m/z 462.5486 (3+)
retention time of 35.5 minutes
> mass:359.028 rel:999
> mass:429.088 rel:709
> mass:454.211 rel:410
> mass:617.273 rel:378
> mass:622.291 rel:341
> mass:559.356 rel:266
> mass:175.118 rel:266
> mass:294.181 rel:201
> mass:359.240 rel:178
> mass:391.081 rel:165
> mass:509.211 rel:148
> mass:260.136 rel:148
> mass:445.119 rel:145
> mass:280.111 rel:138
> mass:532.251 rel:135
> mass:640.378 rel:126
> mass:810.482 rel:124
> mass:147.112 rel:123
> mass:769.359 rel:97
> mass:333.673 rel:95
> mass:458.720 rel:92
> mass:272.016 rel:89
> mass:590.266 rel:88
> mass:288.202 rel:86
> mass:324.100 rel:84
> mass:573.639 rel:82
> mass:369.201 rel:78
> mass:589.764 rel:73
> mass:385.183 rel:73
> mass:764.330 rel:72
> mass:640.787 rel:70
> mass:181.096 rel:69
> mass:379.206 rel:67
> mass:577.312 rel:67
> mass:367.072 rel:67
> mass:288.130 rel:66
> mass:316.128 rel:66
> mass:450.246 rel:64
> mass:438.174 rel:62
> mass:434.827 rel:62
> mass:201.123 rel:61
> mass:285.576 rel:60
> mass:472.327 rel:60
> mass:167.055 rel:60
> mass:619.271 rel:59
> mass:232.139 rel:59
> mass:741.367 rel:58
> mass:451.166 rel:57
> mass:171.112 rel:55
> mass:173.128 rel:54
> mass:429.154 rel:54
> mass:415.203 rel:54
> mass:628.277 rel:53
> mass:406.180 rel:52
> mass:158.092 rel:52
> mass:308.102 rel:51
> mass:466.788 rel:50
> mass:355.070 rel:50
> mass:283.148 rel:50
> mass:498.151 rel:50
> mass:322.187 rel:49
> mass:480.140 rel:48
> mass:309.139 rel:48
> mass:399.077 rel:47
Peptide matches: {"LAHGAD[+57.0215]FYC[+57.0215]FK": "tentative, 40%", "[+57.0215]-LAHGADFYC[+57.0215]FK": "speculative, 15%", "LAH[+57.0215]GADFYC[+57.0215]FK": "speculative, 15%"}
Neutral mass: 1384.624 Da
Fragment assignments, assuming the first:
y1 147.112
y2 294.181
y4++ 309.139
b3 322.187
b4 379.206
b7++ 385.183
int HGAD[+57.0215] 438.174
b5 450.246
y3 454.211
y4 617.273
b6 622.291
a7 741.367
y5 764.330
b7 769.359

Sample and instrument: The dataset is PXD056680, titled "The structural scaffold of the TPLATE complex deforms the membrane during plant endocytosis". The origin of the sample is Arabidopsis thaliana. Protein digestion was performed with trypsin.